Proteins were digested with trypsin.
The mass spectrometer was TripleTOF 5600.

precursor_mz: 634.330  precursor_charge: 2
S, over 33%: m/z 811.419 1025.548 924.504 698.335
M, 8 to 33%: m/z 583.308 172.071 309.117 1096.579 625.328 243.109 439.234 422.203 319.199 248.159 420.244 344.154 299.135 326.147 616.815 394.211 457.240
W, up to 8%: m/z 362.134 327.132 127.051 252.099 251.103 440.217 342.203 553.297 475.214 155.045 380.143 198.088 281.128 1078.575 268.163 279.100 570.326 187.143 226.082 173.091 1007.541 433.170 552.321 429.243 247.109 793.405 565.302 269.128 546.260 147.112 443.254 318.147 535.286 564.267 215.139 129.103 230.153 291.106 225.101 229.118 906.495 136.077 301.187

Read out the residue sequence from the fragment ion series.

Neutral precursor mass: 1266.645 Da, from m/z 634.330 at charge 2+.

y series, C-terminal end first, starting from the mass of water plus a proton (19.018):
y1 147.112: +128.094 = K
y2 248.159: +101.047 = T
y3 319.199: +71.040 = A
y4 420.244: +101.045 = T
y5 583.308: +163.064 = Y
y6 698.335: +115.027 = D
y7 811.419: +113.084 = L/I
y8 924.504: +113.085 = L/I
y9 1025.548: +101.044 = T
y10 1096.579: +71.031 = A
Last y ion to whole peptide (MH+): 171.07 = a gap, perhaps G + N

b-ion ladder, read starting at the N-terminus, from a single proton (1.007):
b2 172.071: +171.064 = a gap, perhaps G + N
b3 243.109: +71.038 = A
b4 344.154: +101.045 = T
b5 457.240: +113.086 = L/I
b6 570.326: +113.086 = L/I

Partial sequence: <gap 171.064>ATLLDYTATK. L is written for L/I.

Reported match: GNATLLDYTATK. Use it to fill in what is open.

Gap 171.064 -> GN (171.064)
The peptide's calculated mass is 1266.646 Da.

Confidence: 99%
Ions assigned: {"129.103": "y1-H2O", "136.077": "imm(Y)", "147.112": "y1", "155.045": "b2-NH3", "172.071": "b2", "173.091": "int. AT", "187.143": "int. TL-CO", "215.139": "int. TL", "225.101": "b3-H2O", "226.082": "b3-NH3", "229.118": "int. LD", "230.153": "y2-H2O", "243.109": "b3", "248.159": "y2", "301.187": "y3-H2O", "319.199": "y3", "326.147": "b4-H2O", "327.132": "b4-NH3", "342.203": "int. LLD", "344.154": "b4", "362.134": "int. DYT-H2O", "380.143": "int. DYT", "420.244": "y4", "429.243": "a5", "439.234": "b5-H2O", "440.217": "b5-NH3", "457.240": "b5", "552.321": "b6-H2O", "553.297": "b6-NH3", "565.302": "y5-H2O", "570.326": "b6", "583.308": "y5", "625.328": "prec-H2O(2+)", "698.335": "y6", "793.405": "y7-H2O", "811.419": "y7", "906.495": "y8-H2O", "924.504": "y8", "1007.541": "y9-H2O", "1025.548": "y9", "1078.575": "y10-H2O", "1096.579": "y10"}